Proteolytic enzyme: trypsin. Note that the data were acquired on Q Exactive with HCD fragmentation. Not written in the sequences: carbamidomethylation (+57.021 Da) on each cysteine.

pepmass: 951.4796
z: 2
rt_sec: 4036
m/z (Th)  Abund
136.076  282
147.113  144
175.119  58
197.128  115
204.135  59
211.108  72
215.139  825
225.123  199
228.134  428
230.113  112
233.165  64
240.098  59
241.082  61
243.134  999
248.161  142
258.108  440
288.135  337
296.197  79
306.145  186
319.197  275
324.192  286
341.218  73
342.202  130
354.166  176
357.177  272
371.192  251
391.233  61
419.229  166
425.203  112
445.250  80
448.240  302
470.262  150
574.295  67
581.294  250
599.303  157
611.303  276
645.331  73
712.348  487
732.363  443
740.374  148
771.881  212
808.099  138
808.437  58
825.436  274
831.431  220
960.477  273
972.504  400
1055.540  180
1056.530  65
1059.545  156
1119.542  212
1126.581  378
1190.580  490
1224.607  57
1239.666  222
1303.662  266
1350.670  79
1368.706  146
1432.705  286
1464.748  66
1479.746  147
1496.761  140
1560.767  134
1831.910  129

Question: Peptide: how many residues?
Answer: Length: 16 residues.

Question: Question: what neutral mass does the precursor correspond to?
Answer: That works out to 1900.945 Da: (m/z − 1.00728) × 2.

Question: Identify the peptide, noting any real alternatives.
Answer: ELVQELAM[Oxidation]FLTYEATK - firm

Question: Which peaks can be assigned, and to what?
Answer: immonium Y (136.076) | y1 (147.113) | a2 (215.139) | b2-H2O (225.123) | internal VQ (228.134) | internal QE-CO (230.113) | internal QE-H2O (240.098) | b2 (243.134) | y2 (248.161) | internal QE (258.108) | y3 (319.197) | b3-H2O (324.192) | internal LVQ (341.218) | b3 (342.202) | internal VQE (357.177) | internal QEL (371.192) | y4 (448.240) | b4 (470.262) | b5-H2O (581.294) | b5 (599.303) | y5 (611.303) | y6 (712.348) | y13-H2O++ (771.881) | y7 (825.436) | y8 (972.504) | y9-CH4SO (1055.540) | y9 (1119.542) | y10-CH4SO (1126.581) | y10 (1190.580) | y11-CH4SO (1239.666) | y11 (1303.662) | y12-CH4SO (1368.706) | y12 (1432.705) | y13-CH4SO (1496.761) | y13 (1560.767)

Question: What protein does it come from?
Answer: Uracil phosphoribosyltransferase (upp, B5Y8G7, Coprothermobacter proteolyticus), residues 29 to 44.

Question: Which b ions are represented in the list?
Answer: b2, b3, b4 and b5.

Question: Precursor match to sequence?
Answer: Theory gives m/z 951.4819; the error is then -2.4 ppm.

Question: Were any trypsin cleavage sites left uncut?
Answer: Zero.